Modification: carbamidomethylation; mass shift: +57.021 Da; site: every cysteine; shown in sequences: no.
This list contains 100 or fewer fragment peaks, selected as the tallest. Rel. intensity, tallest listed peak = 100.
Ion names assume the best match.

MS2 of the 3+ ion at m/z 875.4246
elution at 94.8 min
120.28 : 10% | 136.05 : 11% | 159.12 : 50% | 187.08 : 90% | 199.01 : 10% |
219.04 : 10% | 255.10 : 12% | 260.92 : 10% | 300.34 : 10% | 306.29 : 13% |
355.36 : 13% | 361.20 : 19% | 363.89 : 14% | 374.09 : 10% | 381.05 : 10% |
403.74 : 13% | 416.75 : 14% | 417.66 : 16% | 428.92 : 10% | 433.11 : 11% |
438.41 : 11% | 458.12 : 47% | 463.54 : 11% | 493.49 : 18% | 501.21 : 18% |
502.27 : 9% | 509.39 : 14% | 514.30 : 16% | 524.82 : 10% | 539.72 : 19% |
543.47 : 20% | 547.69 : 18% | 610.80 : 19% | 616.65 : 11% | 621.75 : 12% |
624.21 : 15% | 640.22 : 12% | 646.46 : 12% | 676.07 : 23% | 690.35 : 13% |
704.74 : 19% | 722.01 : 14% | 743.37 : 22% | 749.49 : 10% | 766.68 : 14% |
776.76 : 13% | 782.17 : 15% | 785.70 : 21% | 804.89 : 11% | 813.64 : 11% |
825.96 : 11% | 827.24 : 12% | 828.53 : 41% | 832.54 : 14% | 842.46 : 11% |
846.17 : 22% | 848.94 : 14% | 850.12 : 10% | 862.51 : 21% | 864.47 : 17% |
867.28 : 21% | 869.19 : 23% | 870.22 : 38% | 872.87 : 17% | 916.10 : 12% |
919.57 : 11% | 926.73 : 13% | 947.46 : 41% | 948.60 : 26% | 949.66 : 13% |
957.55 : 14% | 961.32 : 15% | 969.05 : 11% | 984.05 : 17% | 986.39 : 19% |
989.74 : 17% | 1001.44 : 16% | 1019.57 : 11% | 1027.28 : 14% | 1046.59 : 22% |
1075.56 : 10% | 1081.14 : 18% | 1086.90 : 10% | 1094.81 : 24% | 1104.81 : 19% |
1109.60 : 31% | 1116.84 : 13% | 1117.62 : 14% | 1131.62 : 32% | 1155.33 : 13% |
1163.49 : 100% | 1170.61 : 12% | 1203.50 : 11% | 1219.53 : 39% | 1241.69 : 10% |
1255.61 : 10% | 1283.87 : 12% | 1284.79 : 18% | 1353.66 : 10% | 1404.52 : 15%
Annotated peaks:
- 159.12: W immonium
- 187.08: b2
- 361.20: y2
- 416.75: y7^2
- 458.12: y3
- 947.46: y8
- 948.60: y8 iso1
- 1163.49: y19^2
- 1219.53: y20^2
Peptide: SVIPFDEREGTIWFDGAM(ox)VPWR, 0.90
Explained intensity: 24%
Bonds covered: 6 of 21
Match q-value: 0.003
Protein: Branched-chain-amino-acid aminotransferase (ilvE, A0A1P8QTZ3)
Stretches of unproven order: S1-V2, P4-F14, G16-V19, W21-R22

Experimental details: The sample originates from Methylorubrum extorquens PA1. Protease for the digest: trypsin. Tandem mass spectra were obtained on Orbitrap Fusion by means of HCD fragmentation. Fragment m/z values are accurate only to about 0.5.